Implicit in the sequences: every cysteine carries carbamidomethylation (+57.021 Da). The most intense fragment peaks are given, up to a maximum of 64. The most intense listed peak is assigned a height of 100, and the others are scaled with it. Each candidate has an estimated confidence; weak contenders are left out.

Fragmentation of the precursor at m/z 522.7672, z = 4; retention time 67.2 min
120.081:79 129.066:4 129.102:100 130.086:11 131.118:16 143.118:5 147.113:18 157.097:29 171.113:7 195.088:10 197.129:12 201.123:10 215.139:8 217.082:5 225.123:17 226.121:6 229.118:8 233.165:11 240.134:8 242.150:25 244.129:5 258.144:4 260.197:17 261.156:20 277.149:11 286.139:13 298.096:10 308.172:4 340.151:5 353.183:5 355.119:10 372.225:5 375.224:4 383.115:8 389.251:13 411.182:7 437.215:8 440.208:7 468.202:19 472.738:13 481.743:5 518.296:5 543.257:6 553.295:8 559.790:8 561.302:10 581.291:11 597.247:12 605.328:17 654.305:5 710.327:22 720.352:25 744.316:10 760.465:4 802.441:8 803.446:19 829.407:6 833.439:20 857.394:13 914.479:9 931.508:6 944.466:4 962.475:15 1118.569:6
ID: ICHGLEFLGVELDSEKNK, 99%
Chemical formula: C91H146N24O30S
Calculated mass: 2087.0357 Da
Precursor mass error: +1.9 ppm
Source protein: Acetate kinase (ackA, Q73P66)
Organism: Treponema denticola
Residues the ladder does not order: I1-H3, G9-V10
Peak assignments: 147.113 [y1] | 261.156 [y2] | 389.251 [y3] | 518.296 [y4] | 605.328 [y5] | 720.352 [y6] | 833.439 [y7] | 962.475 [y8] | 481.743 [y8²⁺] | 1118.569 [y10] | 559.790 [y10²⁺] | 411.182 [b3] | 468.202 [b4] | 581.291 [b5] | 710.327 [b6] | 857.394 [b7] | 129.102 [y1-H2O] | 130.086 [y1-NH3] | 244.129 [y2-NH3] | 372.225 [y3-NH3] | 944.466 [y8-H2O] | 472.738 [y8-H2O²⁺] | 440.208 [a4] | 553.295 [a5] | 829.407 [a7] | 143.118 [internal-GL-CO] | 157.097 [internal-GV] | 171.113 [internal-GL] | 195.088 [internal-HG] | 201.123 [internal-VE-CO] | 217.082 [internal-SE] | 229.118 [internal-VE] | 240.134 [internal-EK-H2O] | 258.144 [internal-EK] | 286.139 [internal-GVE] | 298.096 [internal-CH] | 308.172 [internal-HGL] | 355.119 [internal-CHG] | 437.215 [internal-HGLE] | 120.081 [immonium F]

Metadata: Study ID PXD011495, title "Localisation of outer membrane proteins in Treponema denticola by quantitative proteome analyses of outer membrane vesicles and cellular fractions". Source species: Treponema denticola ATCC 35405. Sample details: strain: ATCC 35405. Digestion of the proteins employed trypsin. Instrument for these spectra: Q Exactive.